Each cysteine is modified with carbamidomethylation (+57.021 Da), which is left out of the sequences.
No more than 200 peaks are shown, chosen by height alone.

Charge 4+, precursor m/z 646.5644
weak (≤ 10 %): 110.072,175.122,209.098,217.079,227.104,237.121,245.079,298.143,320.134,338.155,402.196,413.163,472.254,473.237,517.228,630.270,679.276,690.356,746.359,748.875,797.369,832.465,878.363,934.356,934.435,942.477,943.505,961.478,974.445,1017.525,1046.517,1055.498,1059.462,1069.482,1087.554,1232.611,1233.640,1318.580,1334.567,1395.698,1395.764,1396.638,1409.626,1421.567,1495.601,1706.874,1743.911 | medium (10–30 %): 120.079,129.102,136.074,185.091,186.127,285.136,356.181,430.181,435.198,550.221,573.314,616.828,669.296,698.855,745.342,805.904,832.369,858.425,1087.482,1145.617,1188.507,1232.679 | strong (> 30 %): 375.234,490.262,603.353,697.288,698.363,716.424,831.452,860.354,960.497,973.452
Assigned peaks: 175.122: y1 +R, 375.234: y3 +TV, 490.262: y4 +D, 603.353: y5 +L, 716.424: y6 +I, 831.452: y7 +D, 960.497: y8 +E, 1145.617: y10 +GK, 573.314: y10^2+, 616.828: y11^2+ +S, 1395.698: y12 +Y, 698.363: y12^2+, 748.875: y13^2+ +T, 805.904: y14^2+ +N, 1017.525: y17^2+ +FYL, 413.163: b4, 550.221: b5 +H, 697.288: b6 +F, 860.354: b7 +Y, 973.452: b8 +L, 1087.482: b9 +N, 1188.507: b10 +T, 472.254: y4-H2O, 473.237: y4-NH3, 237.121: y4-NH3^2+, 942.477: y8-H2O, 1706.874: y15-NH3, 679.276: b6-H2O, 1069.482: b9-H2O, 1334.567: b11-NH3, 185.091: a2, 669.296: a6, 217.079: internal-DT, 227.104: internal-PE, 285.136: internal-HF, 402.196: internal-SGKE, 435.198: internal-PEAH, 110.072: immonium H, 120.079: immonium F, 136.074: immonium Y
Best match: DPEAHFYLNTYSGKEDILDTVR
Confidence in the match: 99%
Close rivals: none found
Modified residues: none
Chemical formula: C115H171N29O39
Monoisotopic mass: 2582.2289 Da
Mass error: -0.2 ppm
Matched intensity: 73%
Backbone bonds with an ion: 16 of 21
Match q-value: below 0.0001
Precursor neutral mass: 2582.228 Da
Residues whose order the peaks leave open: D1-A4, G13-K14, T20-V21

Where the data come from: Sampled organism(s): Cyprinus carpio. Experimental condition: material: skin mucus; treatment: non-exposed control; group: non-exposed control. The proteins underwent trypsin digestion. The instrument was TripleTOF 5600.